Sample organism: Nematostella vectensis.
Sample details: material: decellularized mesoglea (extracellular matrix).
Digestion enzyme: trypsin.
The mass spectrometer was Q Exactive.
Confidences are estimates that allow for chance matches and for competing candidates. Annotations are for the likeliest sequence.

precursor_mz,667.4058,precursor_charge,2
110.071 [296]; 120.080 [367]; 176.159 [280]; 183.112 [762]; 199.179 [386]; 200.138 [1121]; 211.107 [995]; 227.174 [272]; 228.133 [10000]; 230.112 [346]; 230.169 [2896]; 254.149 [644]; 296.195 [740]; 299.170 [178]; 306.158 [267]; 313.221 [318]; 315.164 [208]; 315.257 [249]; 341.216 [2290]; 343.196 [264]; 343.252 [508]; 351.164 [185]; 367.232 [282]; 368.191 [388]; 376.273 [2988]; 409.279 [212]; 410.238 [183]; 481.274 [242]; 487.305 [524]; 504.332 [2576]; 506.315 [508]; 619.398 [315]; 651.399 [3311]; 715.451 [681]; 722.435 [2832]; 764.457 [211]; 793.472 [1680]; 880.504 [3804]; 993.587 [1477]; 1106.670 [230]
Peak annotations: 376.273: y1 +K(tmt), 504.332: y2 +Q, 651.399: y3 +F, 722.435: y4 +A, 793.472: y5 +A, 880.504: y6 +S, 993.587: y7 +L, 1106.670: y8 +I, 228.133: b2 +LN, 341.216: b3 +I, 487.305: y2-NH3, 211.107: b2-NH3, 200.138: a2, 313.221: a3, 199.179: int IL-CO, 227.174: int IL, 230.112: int SAA, 343.196: int LSAA, 120.080: Imm-F, 230.169: cleaved tag
Top hit: LNILSAAFQK(tmt) 99%
PTMs: a TMT 6/10/11-plex tag on K10
Explained intensity: 84%
Bond coverage: 8 of 9
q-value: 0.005
Protein match: Uncharacterized protein (NEMVEDRAFT_v1g243450, A7S7W7)
Position in protein: 646-655
Protein's organism: Nematostella vectensis